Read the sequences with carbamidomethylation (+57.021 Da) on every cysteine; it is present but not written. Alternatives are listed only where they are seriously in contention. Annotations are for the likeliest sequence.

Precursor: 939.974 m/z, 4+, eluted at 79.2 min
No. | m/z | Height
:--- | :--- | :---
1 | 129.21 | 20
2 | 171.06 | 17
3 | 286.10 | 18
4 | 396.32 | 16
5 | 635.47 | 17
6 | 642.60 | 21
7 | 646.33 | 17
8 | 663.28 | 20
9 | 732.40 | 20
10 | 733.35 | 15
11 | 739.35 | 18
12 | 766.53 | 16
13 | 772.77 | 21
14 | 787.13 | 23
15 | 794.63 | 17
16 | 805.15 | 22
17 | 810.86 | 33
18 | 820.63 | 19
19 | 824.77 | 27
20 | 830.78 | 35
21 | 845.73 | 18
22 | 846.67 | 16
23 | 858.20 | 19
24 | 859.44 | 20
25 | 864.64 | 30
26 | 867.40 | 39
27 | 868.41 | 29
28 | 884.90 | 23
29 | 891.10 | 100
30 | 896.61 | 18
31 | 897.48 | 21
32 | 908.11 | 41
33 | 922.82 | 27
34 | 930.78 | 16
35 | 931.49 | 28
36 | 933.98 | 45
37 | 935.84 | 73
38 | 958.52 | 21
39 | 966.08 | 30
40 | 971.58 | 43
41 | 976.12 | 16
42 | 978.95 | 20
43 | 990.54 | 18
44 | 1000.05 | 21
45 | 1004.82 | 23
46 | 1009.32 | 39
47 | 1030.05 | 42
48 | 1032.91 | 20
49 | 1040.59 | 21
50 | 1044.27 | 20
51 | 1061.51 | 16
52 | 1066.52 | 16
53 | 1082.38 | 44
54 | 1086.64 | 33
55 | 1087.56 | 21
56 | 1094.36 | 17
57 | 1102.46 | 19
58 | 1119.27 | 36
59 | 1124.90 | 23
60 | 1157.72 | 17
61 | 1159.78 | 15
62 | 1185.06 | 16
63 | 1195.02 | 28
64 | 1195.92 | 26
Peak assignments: 732.40 is y(7); 958.52 is y(9); 1086.64 is y(10); 1157.72 is y(11); 830.78 is y(23)+++; 1030.05 is y(28)+++; 1124.90 is y(31)+++; 171.06 is b(2); 286.10 is b(3); 867.40 is b(24)+++; 971.58 is b(27)+++; 1009.32 is b(28)+++; 1102.46 is b(11)-H2O; 891.10 is b(16)++ or b(25)+++; 1087.56 is y(10) 13C
Call: GIDVQGVHWGAFVEREPEAHAANQAQLLAWAAEGK via the M+1 peak [strong]
PTMs: none
Chemical formula: C168H251N49O50
Matched intensity: 30%
Backbone bonds with an ion: 10 of 34
Precursor neutral mass: 3755.867 Da (M+1 peak)

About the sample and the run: The sample was obtained from Methylorubrum extorquens PA1. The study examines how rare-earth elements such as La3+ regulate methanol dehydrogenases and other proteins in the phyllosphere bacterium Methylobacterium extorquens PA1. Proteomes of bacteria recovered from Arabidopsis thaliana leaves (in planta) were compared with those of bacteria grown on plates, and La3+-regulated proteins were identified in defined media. Experimental condition: strain: PA1; material: bacterial cells. Digestion enzyme: trypsin. Measured on Orbitrap Fusion (HCD). MS2 resolution: low (0.5 m/z tolerance).